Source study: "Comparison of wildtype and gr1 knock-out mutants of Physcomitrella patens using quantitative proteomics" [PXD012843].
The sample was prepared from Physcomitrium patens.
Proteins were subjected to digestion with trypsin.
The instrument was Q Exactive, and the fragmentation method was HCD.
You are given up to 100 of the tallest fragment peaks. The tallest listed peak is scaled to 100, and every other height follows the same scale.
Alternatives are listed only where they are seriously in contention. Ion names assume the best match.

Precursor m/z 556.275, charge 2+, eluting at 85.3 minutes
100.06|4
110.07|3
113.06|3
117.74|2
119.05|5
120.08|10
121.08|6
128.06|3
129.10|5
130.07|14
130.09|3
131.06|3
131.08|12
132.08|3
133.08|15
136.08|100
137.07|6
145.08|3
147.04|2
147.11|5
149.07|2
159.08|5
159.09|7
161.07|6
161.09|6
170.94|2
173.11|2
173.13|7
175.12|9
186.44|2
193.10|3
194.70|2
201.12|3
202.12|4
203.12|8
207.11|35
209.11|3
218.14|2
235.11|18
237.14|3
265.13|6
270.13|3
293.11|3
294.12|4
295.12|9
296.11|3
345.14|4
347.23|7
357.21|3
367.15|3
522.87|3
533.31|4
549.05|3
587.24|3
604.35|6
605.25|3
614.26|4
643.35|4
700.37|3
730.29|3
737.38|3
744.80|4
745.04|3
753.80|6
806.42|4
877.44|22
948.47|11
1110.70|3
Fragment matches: 136.08 -> Imm-Y | 207.11 -> a(2) | 877.44 -> y(8) | 235.11 -> b(2) | 948.47 -> y(9) | 159.09 -> Imm-W | 173.13 -> int TV-CO | 347.23 -> y(3) | 604.35 -> y(5) | 129.10 -> y(1)-H2O | 147.11 -> y(1) | 533.31 -> y(4) | 345.14 -> int AGSE | 201.12 -> int TV | 130.09 -> y(1)-NH3
Assignment: YAGSEAWTVK
Est. probability: 99%
Modifications: none | Elemental formula: C51H74N12O16 | Taxon: Physcomitrium patens